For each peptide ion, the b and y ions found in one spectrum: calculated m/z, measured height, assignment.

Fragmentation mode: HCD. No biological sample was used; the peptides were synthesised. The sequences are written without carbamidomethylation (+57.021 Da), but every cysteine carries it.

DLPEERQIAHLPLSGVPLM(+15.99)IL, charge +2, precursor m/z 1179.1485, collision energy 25
(392.221,63) = y3+
(602.358,1000) = y5+
(701.427,23) = y6+
(740.357,26) = b6+
(758.448,37) = y7+
(800.428,16) = b14++
(828.939,19) = b15++
(845.480,63) = y8+
(878.473,245) = b16++
(887.524,51) = y16++
(952.045,85) = y17++
(981.500,135) = b8+
(983.541,142) = b18++
(1052.537,151) = b9+
(1055.617,798) = y10+
(1057.059,339) = b19++
(1065.093,261) = y19++
(1113.601,576) = b20++
(1121.635,604) = y20++
(1168.701,162) = y11+
(1189.596,182) = b10+
(1302.680,491) = b11+
(1305.760,70) = y12+
(1376.797,44) = y13+

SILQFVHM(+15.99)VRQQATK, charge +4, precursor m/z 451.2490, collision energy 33
(147.113,599) = y1+
(201.123,496) = b2+
(248.160,142) = y2+
(319.198,70) = y3+
(372.198,83) = y9+++
(405.221,31) = y10+++
(413.235,77) = b7++
(415.746,38) = y7++
(447.256,41) = y4+
(454.243,65) = y11+++
(489.263,97) = y8++
(496.930,29) = y12+++
(534.624,111) = y13+++
(557.793,830) = y9++
(607.327,321) = y10++
(680.861,1000) = y11++
(731.416,135) = y6+
(744.891,167) = y12++
(830.484,86) = y7+
(977.520,96) = y8+
(1114.579,44) = y9+

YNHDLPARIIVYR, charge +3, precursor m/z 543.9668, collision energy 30
(175.119,130) = y1+
(278.114,106) = b2+
(338.182,28) = y2+
(370.672,4) = b6++
(415.172,112) = b3+
(437.251,62) = y3+
(445.782,16) = y7++
(494.309,356) = y8++
(530.199,99) = b4+
(540.783,23) = b9++
(550.335,77) = y4+
(550.851,997) = y9++
(597.325,28) = b10++
(608.364,1000) = y10++
(643.283,37) = b5+
(646.859,29) = b11++
(663.419,79) = y5+
(676.893,851) = y11++
(733.915,171) = y12++

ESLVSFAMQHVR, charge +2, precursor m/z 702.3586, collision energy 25
(175.119,106) = y1+
(217.082,81) = b2+
(274.187,82) = y2+
(330.166,373) = b3+
(411.246,110) = y3+
(429.234,165) = b4+
(444.729,24) = y7++
(488.245,150) = y8++
(516.266,47) = b5+
(537.779,226) = y9++
(539.305,124) = y4+
(594.321,183) = y10++
(637.837,89) = y11++
(663.335,20) = b6+
(670.345,223) = y5+
(734.372,32) = b7+
(741.382,364) = y6+
(865.412,17) = b8+
(888.451,326) = y7+
(975.483,1000) = y8+
(993.471,17) = b9+
(1074.551,216) = y9+
(1130.530,36) = b10+
(1187.635,23) = y10+
(1229.598,57) = b11+

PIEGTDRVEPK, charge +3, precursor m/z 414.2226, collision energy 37
(147.113,439) = y1+
(187.108,18) = y3++
(211.144,178) = b2+
(244.166,1000) = y2+
(340.187,46) = b3+
(434.730,30) = b8++
(451.241,72) = y8++
(515.762,85) = y9++
(628.378,75) = y5+
(743.405,101) = y6+
(844.452,54) = y7+
(901.474,428) = y8+
(1030.516,221) = y9+

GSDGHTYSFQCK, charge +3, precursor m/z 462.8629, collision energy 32
(145.061,424) = b2+
(147.113,1000) = y1+
(307.143,700) = y2+
(435.202,139) = y3+
(535.740,180) = y8++
(564.251,117) = y9++
(582.270,277) = y4+
(621.764,237) = y10++
(669.302,493) = y5+
(832.366,195) = y6+
(933.413,316) = y7+

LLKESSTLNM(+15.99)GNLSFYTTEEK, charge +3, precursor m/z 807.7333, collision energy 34
(147.113,239) = y1+
(203.103,45) = y3++
(227.175,204) = b2+
(276.155,431) = y2+
(355.270,72) = b3+
(405.198,222) = y3+
(484.313,230) = b4+
(493.779,55) = b9++
(506.246,620) = y4+
(567.297,34) = b10++
(571.345,138) = b5+
(607.293,798) = y5+
(658.377,63) = b6+
(759.425,236) = b7+
(770.357,733) = y6+
(872.509,158) = b8+
(917.425,625) = y7+
(986.552,112) = b9+
(1004.457,1000) = y8+
(1117.541,309) = y9+
(1231.584,97) = y10+
(1288.606,222) = y11+
(1304.651,41) = b12+

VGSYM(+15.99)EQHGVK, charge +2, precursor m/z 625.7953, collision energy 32
(147.113,345) = y1+
(157.097,301) = b2+
(244.129,252) = b3+
(246.181,75) = y2+
(303.203,399) = y3+
(349.185,8) = y6++
(407.193,24) = b4+
(422.703,172) = y7++
(440.262,344) = y4+
(503.208,68) = b9++
(504.234,468) = y8++
(547.750,546) = y9++
(552.743,18) = b10++
(554.228,16) = b5+
(568.320,177) = y5+
(576.261,1000) = y10++
(683.271,15) = b6+
(697.363,489) = y6+
(811.329,32) = b7+
(844.398,534) = y7+
(948.388,101) = b8+
(1005.409,138) = b9+
(1007.461,179) = y8+
(1094.494,134) = y9+
(1104.478,91) = b10+
(1151.515,231) = y10+

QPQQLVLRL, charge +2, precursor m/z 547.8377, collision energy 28
(132.102,42) = y1+
(226.119,46) = b2+
(288.203,483) = y2+
(307.223,11) = y5++
(354.177,258) = b3+
(371.253,12) = y6++
(401.287,811) = y3+
(435.282,56) = y7++
(482.290,418) = b8++
(483.808,154) = y8++
(500.355,1000) = y4+
(613.440,644) = y5+
(694.388,9) = b6+
(741.498,402) = y6+
(869.557,462) = y7+
(966.609,22) = y8+

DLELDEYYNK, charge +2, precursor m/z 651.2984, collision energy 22
(147.113,69) = y1+
(229.118,869) = b2+
(261.156,163) = y2+
(358.161,833) = b3+
(416.180,16) = y6++
(424.219,171) = y3+
(471.245,170) = b4+
(472.722,20) = y7++
(537.243,166) = y8++
(586.272,64) = b5+
(587.282,199) = y4+
(593.785,42) = y9++
(715.314,74) = b6+
(716.325,216) = y5+
(831.352,861) = y6+
(878.378,67) = b7+
(944.436,1000) = y7+
(1041.441,52) = b8+
(1073.479,931) = y8+
(1155.484,20) = b9+

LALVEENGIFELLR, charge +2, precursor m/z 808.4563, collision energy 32
(175.119,120) = y1+
(185.128,561) = b2+
(288.203,74) = y2+
(298.213,501) = b3+
(397.281,47) = b4+
(401.287,99) = y3+
(526.324,27) = b5+
(530.330,96) = y4+
(677.398,316) = y5+
(790.482,79) = y6+
(847.504,308) = y7+
(961.547,416) = y8+
(1090.589,490) = y9+
(1219.632,1000) = y10+
(1318.700,422) = y11+
(1431.784,82) = y12+
(1502.821,13) = y13+

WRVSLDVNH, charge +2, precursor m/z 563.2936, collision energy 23
(156.077,914) = y1+
(270.120,231) = y2+
(369.188,263) = y3+
(484.215,43) = y4+
(757.399,455) = b6+
(783.400,47) = y7+
(856.468,254) = b7+
(970.510,1000) = b8+

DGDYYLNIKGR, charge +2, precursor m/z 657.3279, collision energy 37
(173.056,302) = b2+
(175.119,183) = y1+
(232.140,240) = y2+
(288.083,875) = b3+
(294.185,48) = y5++
(350.727,51) = y6++
(360.235,283) = y3+
(432.259,90) = y7++
(451.146,123) = b4+
(473.319,218) = y4+
(513.790,40) = y8++
(587.362,746) = y5+
(599.814,13) = y10++
(614.209,37) = b5+
(700.446,1000) = y6+
(863.510,808) = y7+
(1026.573,186) = y8+
(1082.515,21) = b9+
(1141.600,44) = y9+